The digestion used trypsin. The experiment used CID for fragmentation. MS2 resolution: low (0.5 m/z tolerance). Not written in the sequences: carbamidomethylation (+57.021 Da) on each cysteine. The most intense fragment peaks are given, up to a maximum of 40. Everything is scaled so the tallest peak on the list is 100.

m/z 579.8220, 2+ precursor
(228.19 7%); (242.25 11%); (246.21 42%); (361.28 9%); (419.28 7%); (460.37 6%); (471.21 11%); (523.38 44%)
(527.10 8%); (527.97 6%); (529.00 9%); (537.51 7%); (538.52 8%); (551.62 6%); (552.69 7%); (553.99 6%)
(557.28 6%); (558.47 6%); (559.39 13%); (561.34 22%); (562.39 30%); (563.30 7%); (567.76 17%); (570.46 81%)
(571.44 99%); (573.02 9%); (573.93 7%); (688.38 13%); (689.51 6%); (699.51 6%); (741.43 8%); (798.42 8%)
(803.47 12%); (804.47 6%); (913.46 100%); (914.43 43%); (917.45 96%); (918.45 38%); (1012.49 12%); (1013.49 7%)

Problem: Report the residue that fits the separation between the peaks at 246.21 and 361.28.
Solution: The match is aspartate (D): gap 115.07, residue mass 115.03.

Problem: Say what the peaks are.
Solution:
246.21,y2
361.28,y3
460.37,y4
559.39,y5
688.38,y6
803.47,y7
917.45,y8
523.38,y9²⁺
242.25,b2
471.21,b4
699.51,b6
798.42,b7
913.46,b8
1012.49,b9
228.19,y2-H2O
570.46,precursor-H2O²⁺
689.51,y6+i
804.47,y7+i
914.43,b8+i
918.45,y8+i
1013.49,b9+i

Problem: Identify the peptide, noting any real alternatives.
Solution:
1) IKNDEVVDVK (confident, 99%)

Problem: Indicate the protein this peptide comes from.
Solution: 28S ribosomal protein S30, mitochondrial (CGI_10026988, K1QT41), residues 136 to 145 (not unique: other genes encoding it, 1).

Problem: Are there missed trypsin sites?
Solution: The peptide has 1, after K2.